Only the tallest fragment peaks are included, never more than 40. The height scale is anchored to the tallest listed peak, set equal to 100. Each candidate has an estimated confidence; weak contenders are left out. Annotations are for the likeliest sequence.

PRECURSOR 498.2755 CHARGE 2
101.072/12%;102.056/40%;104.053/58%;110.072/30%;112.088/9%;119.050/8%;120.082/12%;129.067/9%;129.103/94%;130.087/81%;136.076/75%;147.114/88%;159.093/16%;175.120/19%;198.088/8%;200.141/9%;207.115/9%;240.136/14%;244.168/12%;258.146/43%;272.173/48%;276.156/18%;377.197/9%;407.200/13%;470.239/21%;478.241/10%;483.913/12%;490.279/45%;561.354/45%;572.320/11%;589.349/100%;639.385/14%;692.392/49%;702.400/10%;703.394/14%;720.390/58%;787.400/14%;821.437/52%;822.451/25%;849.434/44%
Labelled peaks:
- y1 +K, 147.114
- y2 +E, 276.156
- y3 +M, 407.200
- b3 +RGY, 377.197
- b4 +L, 490.279
- b5 +V, 589.349
- b6 +M, 720.390
- b7 +E, 849.434
- y1-H2O, 129.103
- y1-NH3, 130.087
- y2-H2O, 258.146
- b5-NH3, 572.320
- a5, 561.354
- a6, 692.392
- a7, 821.437
- imm E, 102.056
- imm M, 104.053
- imm R-NH3, 112.088
- imm Y, 136.076
Candidates:
1. RGYLVMEK	0.99
Chemical formula: C44H74N12O12S | Calculated monoisotopic mass: 994.5270 Da | Explained intensity: 74% | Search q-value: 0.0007 | Observed mass: 994.536 Da

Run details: The sample analysed here came from Saccharomyces cerevisiae. The sample: material: mitochondria; genotype: fmp40 deletion; method: Orbitrap Exploris 480, DDA positive mode. Cleaved with trypsin. MS2 fragmentation method: HCD.